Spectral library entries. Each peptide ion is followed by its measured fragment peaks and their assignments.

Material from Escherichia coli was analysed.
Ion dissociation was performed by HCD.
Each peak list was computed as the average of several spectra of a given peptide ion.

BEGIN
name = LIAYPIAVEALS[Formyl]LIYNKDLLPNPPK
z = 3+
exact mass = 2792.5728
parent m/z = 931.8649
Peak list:
199.181 : 83 [a2]
207.113 : 10 [int AY-CO]
213.088 : 6
227.176 : 88 [b2]
230.114 : 6
235.108 : 6 [int AY]
244.166 : 18 [y2]
282.182 : 38 [int PIA]
283.141 : 17
298.213 : 79 [b3]
323.209 : 6 [y3-H2O]
325.189 : 8 [int LPN]
332.161 : 6 [int AYP]
341.219 : 100 [y3]
343.198 : 7
348.193 : 6 [int IAY]
353.256 : 9
371.193 : 7 [int AVEA]
381.251 : 14 [int PIAV]
382.210 : 5
398.205 : 17
428.288 : 7
433.283 : 13
456.282 : 8
482.256 : 5
510.294 : 14 [int PIAVE]
535.288 : 8 [y5-NH3]
545.274 : 6
552.316 : 61 [y5]
581.332 : 17 [int PIAVEA]
665.400 : 11 [y6]
694.417 : 9
732.408 : 11
763.438 : 13
778.489 : 9 [y7]
779.482 : 6 [y7 M+1]
837.482 : 8
876.523 : 7
893.518 : 10 [y8]
918.489 : 7
940.438 : 6
958.505 : 5
977.041 : 5 [y17++]
1021.609 : 8 [y9]
1026.575 : 5 [y18++]
1062.098 : 8 [y19++]
1062.599 : 13 [y19++ M+1]
1118.641 : 5 [y20++]
1119.641 : 6
1135.652 : 12 [y10]
1167.167 : 17 [y21++]
1167.667 : 27 [y21++ M+1]
1284.714 : 6
1298.714 : 27 [y11]
1321.651 : 6
1411.796 : 11 [y12]
1524.893 : 5 [y13]
1639.919 : 10 [y14]
1640.912 : 12 [y14 M+1]
1752.990 : 5 [y15]
1754.000 : 7 [y15 M+1]
1783.016 : 8
1824.049 : 5
1954.088 : 6
END
Conf.: secure, 99%

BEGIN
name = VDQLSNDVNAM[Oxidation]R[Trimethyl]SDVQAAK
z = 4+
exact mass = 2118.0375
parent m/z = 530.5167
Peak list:
147.113 : 24 [y1]
169.097 : 9
173.128 : 6
175.119 : 6
185.055 : 5
187.108 : 19 [a2]
197.128 : 8
200.139 : 5 [y2-H2O]
201.123 : 8 [y2-NH3]
202.082 : 5
203.066 : 7
214.155 : 6
215.103 : 19 [b2]
218.150 : 21 [y2]
226.083 : 5
227.066 : 5
230.077 : 5
231.061 : 9
244.093 : 31
257.140 : 13
285.134 : 16
289.187 : 13 [y3]
300.083 : 7
312.155 : 7
317.109 : 8 [int SND]
343.161 : 49 [b3]
357.177 : 9 [int DQL]
371.157 : 5
427.710 : 6
428.201 : 7
428.253 : 6 [a4]
456.246 : 16 [b4]
463.229 : 6
463.724 : 6
470.747 : 8
514.778 : 43
516.315 : 9 [y5]
543.279 : 4 [b5]
557.945 : 7
563.287 : 11
571.800 : 78
572.295 : 100
577.283 : 13
594.631 : 6
621.334 : 30
627.287 : 9
678.847 : 19
726.351 : 7
727.345 : 9
736.361 : 21
755.323 : 5 [b7-NH3]
770.874 : 6
771.366 : 8
772.350 : 13 [b7]
773.341 : 10 [b7 M+1]
779.878 : 25
827.409 : 5
836.419 : 11
854.414 : 7
855.400 : 7
925.451 : 7
926.437 : 8
996.490 : 8
997.479 : 8
END
Conf.: secure, 99%